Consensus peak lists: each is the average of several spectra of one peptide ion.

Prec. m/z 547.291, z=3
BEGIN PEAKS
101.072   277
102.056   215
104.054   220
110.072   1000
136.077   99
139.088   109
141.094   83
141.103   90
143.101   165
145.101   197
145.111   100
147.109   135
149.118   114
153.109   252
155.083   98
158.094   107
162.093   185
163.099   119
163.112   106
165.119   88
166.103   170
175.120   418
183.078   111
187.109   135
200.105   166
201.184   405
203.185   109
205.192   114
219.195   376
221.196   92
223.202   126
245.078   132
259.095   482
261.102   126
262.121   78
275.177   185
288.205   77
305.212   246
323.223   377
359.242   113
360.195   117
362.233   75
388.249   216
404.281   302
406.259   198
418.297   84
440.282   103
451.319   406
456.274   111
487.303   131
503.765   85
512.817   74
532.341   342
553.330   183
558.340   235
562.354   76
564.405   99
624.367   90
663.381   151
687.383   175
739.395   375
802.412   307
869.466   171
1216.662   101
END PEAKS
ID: [iTRAQ8plex]-TFADVDEAQALR
Reliability: secure
Mods: an iTRAQ 8-plex tag on the N-terminus
Chemical formula: C64[13C]7H114N19[15N]O24
Monoisotopic mass: 1638.8520 Da
Share of listed intensity explained: 26%
Backbone bonds with an ion: 11 of 11
Residues whose order the peaks leave open: none
Fragment assignments: immonium Q 101.072 | immonium E 102.056 | y1-NH3 158.094 | y1 175.120 | y2 288.205 | intact tag 305.212 | y3 359.242 | b1 406.259 | y4 487.303 | b2 553.330 | y5 558.340 | b3 624.367 | y6 687.383 | b4 739.395 | y7 802.412

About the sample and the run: Sample source (organism): Escherichia coli. Fragmentation: HCD.